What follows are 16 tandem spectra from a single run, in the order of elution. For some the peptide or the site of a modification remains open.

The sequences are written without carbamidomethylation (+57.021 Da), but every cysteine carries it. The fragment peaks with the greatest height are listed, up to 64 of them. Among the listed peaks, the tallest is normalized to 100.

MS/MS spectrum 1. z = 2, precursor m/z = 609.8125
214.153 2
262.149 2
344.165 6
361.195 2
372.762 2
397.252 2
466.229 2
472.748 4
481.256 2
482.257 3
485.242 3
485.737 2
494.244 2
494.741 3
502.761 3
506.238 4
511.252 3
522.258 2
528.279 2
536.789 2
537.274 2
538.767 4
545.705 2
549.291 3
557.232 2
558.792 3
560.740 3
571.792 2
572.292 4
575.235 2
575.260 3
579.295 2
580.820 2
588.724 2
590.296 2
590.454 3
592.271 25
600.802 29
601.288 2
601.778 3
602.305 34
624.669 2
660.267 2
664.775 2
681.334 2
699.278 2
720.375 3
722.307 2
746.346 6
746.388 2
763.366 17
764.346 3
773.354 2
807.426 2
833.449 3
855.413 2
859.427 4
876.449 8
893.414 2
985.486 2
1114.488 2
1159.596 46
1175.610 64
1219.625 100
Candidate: not identified

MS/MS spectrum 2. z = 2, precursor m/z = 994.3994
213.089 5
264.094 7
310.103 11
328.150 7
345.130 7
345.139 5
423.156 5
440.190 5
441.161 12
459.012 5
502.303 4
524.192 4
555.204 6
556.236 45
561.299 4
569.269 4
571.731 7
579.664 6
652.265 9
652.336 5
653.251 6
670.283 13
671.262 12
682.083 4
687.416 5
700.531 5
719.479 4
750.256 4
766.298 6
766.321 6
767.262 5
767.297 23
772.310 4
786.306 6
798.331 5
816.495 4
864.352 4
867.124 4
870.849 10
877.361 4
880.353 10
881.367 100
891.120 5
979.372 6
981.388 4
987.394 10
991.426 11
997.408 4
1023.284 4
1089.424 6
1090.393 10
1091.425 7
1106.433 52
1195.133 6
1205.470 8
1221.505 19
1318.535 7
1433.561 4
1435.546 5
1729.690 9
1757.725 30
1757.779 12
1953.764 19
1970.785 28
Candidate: no peptide assigned

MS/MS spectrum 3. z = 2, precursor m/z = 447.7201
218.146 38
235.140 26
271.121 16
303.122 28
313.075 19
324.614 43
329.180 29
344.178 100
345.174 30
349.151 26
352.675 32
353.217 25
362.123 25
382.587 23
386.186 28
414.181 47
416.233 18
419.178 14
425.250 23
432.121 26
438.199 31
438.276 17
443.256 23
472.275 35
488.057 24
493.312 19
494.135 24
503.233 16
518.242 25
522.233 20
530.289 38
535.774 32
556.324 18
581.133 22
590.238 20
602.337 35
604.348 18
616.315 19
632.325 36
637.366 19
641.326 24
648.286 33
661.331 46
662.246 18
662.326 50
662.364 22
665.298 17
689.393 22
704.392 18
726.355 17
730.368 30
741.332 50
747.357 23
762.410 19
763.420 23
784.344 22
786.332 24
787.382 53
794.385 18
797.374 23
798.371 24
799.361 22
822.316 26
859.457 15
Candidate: unknown

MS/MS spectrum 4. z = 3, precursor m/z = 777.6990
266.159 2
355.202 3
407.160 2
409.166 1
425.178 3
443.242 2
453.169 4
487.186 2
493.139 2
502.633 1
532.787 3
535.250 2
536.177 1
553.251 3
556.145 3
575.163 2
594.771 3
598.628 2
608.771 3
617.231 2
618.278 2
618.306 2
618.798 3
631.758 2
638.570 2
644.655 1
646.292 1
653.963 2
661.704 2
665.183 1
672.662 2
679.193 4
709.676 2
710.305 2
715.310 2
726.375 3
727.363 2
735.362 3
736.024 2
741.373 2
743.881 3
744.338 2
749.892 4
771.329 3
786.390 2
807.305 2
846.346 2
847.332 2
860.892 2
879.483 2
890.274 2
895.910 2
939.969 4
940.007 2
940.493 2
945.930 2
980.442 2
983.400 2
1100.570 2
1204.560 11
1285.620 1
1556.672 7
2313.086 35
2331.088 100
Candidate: EDAHYVMHLHSDQGVAVSAHK
Estimated confidence: fairly confident, 90%
Peak assignments: 618.306 = y12++; 939.969 = y17++; 453.169 = b4+; 715.310 = b6+ +YV; 846.346 = b7+ +M; 983.400 = b8+ +H; 895.910 = b16++; 266.159 = y2-H2O+; 879.483 = y9-NH3+; 980.442 = b18-NH3++; 425.178 = a4+; 2331.088 = prec+

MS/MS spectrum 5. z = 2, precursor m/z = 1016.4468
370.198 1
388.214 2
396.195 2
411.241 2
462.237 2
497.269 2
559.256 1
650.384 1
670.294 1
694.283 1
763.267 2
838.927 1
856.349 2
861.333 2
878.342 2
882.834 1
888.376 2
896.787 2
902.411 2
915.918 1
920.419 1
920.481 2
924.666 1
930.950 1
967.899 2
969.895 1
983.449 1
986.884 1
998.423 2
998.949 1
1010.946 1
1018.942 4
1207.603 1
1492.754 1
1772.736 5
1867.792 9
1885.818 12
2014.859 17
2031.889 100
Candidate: unidentified

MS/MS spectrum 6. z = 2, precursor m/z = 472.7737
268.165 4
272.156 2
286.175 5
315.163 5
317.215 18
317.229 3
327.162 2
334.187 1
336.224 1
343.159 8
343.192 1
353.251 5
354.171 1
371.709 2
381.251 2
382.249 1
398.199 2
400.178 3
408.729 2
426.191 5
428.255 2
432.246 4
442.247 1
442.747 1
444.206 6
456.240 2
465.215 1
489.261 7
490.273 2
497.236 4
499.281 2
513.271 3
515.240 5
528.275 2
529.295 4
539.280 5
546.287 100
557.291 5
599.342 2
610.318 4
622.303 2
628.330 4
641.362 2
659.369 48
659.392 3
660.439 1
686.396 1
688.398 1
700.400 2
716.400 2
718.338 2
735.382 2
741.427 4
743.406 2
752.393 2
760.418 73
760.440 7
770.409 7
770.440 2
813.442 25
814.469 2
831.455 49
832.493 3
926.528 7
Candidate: unassigned

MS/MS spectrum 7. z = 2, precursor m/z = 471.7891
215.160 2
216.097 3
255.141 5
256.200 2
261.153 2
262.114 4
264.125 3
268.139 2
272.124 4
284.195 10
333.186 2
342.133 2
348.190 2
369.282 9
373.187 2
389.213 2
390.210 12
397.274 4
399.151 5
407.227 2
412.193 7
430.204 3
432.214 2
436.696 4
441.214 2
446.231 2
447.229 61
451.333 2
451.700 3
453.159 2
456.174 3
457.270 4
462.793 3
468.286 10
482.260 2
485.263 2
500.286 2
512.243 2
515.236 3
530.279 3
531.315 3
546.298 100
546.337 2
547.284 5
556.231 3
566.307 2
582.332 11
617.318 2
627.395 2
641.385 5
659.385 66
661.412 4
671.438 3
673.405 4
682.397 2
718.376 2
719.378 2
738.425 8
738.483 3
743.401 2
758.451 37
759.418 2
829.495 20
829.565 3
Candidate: none found

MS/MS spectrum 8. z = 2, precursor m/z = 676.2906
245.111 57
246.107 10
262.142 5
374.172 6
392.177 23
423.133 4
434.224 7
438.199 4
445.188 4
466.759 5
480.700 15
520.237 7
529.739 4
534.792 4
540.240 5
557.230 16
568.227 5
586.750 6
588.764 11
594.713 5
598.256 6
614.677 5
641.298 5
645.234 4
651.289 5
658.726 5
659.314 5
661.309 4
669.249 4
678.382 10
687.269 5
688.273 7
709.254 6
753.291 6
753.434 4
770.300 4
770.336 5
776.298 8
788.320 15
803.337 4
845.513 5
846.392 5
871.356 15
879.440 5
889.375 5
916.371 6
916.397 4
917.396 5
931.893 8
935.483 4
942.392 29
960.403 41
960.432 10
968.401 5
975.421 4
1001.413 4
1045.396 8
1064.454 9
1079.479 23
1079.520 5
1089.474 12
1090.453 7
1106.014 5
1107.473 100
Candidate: no reliable match

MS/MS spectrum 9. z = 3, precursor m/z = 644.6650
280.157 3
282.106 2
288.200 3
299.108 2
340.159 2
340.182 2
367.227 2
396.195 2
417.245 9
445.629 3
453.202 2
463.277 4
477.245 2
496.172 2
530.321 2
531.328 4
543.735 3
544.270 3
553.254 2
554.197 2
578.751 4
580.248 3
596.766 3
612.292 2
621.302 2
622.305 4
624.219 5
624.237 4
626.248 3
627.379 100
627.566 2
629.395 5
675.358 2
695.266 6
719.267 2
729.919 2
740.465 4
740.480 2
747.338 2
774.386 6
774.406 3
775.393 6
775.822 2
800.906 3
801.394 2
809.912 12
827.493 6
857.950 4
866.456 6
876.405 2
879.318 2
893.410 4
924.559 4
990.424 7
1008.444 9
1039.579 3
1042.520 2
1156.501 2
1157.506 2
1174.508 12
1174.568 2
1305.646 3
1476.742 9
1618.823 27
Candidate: EAIAAGHDQDPSIPLELR
Estimated confidence: confident, 99%
Peak assignments: 288.200 = y2+ +LR; 417.245 = y3+ +E; 530.321 = y4+ +L; 627.379 = y5+ +P; 740.465 = y6+ +I; 827.493 = y7+ +S; 924.559 = y8+ +P; 1039.579 = y9+ +D; 1476.742 = y13+; 774.386 = y14++ +A; 1618.823 = y15+ +A; 809.912 = y15++; 866.456 = y16++ +I; 893.410 = b9+; 1008.444 = b10+ +D; 553.254 = b11++ +P; 596.766 = b12++ +S; 800.906 = y15-H2O++; 801.394 = y15-NH3++; 857.950 = y16-NH3++; 747.338 = b8-H2O+; 990.424 = b10-H2O+; 1174.508 = b12-H2O+

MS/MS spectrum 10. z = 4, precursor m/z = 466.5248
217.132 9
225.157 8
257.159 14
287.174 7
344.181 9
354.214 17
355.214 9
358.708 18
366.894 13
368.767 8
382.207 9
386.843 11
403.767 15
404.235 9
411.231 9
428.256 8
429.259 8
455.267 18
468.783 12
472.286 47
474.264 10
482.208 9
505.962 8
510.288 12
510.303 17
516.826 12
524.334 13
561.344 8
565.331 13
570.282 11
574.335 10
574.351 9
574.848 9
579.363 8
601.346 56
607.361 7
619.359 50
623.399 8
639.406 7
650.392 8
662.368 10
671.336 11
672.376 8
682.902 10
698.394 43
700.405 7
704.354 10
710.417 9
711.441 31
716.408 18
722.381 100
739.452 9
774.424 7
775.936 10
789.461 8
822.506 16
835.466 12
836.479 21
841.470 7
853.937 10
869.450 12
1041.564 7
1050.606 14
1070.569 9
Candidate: unidentified

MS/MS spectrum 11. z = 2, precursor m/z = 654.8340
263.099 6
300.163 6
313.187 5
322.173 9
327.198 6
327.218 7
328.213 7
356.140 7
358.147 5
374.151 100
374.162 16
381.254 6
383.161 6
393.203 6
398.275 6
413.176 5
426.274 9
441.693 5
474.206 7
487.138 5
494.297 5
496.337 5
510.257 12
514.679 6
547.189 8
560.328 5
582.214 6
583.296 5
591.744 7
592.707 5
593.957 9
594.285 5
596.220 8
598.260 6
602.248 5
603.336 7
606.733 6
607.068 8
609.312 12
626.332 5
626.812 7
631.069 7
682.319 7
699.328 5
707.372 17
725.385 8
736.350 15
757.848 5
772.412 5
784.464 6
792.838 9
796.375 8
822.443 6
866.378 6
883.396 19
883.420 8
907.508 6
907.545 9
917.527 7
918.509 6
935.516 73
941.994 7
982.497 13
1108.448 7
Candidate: unassigned

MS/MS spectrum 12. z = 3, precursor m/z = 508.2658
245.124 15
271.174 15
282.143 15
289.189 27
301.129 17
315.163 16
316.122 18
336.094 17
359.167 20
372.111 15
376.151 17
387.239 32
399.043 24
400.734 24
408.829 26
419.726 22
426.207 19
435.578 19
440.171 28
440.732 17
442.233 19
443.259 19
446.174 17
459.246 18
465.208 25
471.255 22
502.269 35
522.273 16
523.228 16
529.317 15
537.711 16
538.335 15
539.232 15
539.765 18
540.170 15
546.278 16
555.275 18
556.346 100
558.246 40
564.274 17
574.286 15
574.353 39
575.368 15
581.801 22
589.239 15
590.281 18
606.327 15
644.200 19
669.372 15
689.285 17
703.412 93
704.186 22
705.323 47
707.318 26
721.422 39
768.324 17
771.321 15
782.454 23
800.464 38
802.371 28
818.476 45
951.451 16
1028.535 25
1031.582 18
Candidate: FTLDNNPFLTAAAK
Estimated confidence: fairly confident, 90%
Peak assignments: 289.189 = y3+ +AAK; 574.353 = y6+ +LTA; 721.422 = y7+ +F; 818.476 = y8+ +P; 459.246 = y13+++; 705.323 = b6+; 802.371 = b7+ +P; 271.174 = y3-H2O+; 443.259 = y5-H2O+; 556.346 = y6-H2O+; 703.412 = y7-H2O+; 800.464 = y8-H2O+; 400.734 = y8-H2O++; 1028.535 = y10-H2O+; 502.269 = prec-H2O+++; 315.163 = int TAAA

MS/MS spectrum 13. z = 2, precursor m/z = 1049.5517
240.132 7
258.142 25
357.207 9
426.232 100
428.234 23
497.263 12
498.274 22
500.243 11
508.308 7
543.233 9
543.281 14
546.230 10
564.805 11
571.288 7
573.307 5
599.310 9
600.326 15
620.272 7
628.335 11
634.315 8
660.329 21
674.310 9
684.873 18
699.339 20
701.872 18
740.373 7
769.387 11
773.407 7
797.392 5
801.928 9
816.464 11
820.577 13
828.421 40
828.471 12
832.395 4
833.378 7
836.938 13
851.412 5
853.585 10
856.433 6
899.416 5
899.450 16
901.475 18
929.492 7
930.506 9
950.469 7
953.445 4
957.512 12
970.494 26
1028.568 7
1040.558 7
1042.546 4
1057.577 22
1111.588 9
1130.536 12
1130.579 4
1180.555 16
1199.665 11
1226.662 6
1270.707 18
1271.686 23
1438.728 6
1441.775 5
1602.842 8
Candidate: not identified

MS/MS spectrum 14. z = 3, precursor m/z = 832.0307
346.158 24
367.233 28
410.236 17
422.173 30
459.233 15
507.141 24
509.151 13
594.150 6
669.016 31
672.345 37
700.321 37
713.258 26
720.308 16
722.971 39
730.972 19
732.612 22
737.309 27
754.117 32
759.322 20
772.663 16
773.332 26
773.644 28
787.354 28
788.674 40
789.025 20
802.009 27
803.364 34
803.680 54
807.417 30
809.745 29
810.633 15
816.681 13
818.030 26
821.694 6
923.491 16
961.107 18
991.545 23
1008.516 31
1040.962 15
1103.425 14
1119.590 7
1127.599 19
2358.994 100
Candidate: unidentified

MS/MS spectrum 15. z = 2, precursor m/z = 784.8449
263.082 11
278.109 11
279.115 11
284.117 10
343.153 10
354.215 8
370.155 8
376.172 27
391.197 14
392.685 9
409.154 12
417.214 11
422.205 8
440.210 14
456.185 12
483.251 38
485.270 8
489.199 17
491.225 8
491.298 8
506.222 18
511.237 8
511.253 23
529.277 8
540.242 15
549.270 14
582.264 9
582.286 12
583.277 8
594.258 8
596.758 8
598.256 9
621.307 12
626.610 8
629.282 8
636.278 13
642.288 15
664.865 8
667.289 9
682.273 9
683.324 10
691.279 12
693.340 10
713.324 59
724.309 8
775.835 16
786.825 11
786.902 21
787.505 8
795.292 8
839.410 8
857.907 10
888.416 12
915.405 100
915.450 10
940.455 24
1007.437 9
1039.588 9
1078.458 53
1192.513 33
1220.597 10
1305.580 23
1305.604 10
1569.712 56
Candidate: no peptide assigned

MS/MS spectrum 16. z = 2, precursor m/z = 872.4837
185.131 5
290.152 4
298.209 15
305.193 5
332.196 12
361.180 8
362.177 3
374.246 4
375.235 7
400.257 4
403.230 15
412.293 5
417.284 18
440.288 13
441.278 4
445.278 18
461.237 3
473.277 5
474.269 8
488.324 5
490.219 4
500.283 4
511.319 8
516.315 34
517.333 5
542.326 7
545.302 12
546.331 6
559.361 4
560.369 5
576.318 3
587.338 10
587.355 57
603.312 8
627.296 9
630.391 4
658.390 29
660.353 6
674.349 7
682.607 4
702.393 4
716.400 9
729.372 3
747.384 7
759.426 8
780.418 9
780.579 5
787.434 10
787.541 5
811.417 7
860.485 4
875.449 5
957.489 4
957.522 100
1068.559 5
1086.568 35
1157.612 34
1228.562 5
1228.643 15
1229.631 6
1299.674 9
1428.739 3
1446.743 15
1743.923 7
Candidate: no confident match

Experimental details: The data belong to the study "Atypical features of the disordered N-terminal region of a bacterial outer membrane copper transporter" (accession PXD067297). Sampled organism(s): Caulobacter vibrioides NA1000. The sample was digested using trypsin. The instrument was timsTOF Pro.